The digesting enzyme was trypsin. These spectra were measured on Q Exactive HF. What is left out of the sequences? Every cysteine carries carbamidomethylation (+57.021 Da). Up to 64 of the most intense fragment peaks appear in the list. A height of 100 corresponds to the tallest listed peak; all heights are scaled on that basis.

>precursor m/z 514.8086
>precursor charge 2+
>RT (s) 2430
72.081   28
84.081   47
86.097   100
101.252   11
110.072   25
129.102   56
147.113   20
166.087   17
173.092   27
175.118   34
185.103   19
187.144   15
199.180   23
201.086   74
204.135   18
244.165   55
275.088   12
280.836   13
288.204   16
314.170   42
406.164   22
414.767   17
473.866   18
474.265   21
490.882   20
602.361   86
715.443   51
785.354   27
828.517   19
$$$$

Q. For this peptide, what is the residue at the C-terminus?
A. K = lysine.

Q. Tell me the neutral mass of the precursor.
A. The value is 1027.603 Da, the product of (m/z − 1.00728) and 2.

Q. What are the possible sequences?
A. AELIEAVRK
ID confidence: near certain, 99%

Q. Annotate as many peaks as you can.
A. {"y1": 147.113, "y5": 602.361, "y6": 715.443, "y7++": 414.767, "b2": 201.086, "b3": 314.170, "y1-H2O": 129.102, "a2": 173.092, "immonium V": 72.081, "immonium K-NH3": 84.081, "immonium L/I": 86.097}

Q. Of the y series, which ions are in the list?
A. y1, y5, y6 and y7.